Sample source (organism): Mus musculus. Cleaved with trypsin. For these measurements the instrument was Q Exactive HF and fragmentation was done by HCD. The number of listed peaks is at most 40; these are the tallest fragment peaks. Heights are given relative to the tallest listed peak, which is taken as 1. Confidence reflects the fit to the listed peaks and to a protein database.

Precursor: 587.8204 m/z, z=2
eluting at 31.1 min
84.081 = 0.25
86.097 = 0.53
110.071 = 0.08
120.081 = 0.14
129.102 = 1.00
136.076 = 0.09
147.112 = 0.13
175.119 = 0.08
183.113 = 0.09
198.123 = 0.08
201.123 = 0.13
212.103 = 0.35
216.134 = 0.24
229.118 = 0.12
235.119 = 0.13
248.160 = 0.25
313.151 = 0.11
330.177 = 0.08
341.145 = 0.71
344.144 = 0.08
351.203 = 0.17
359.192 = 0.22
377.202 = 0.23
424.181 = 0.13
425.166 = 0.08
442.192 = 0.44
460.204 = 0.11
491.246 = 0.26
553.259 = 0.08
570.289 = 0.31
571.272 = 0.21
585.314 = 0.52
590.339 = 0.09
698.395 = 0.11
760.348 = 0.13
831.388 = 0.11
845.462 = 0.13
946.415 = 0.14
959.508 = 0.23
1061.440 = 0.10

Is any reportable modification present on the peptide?
No, none to report.

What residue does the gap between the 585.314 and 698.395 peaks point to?
The difference is 113.081, which corresponds to leucine or isoleucine (L/I), residue mass 113.084.

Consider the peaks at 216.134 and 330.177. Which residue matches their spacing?
The step is 114.043; asparagine (N) has residue mass 114.043 and matches it.

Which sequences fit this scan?
SKNFLPHFGK - 99%

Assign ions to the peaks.
129.102 y1-H2O+ | 86.097 immonium L/I | 585.314 y5+ | 84.081 immonium K-NH3 | 216.134 b2+ | 959.508 y8+ | 351.203 y3+ | 120.081 immonium F | 845.462 y7+ | 147.112 y1+ | 698.395 y6+ | 313.151 b3-NH3+ | 330.177 b3+ | 110.071 immonium H | 198.123 b2-H2O+
Probably mixed in: LDDAGEYTYK [z=2] - 229.118 b2+ | 344.144 b3+ | 760.348 y6+ | 831.388 y7+ | 946.415 y8+ | 1061.440 y9+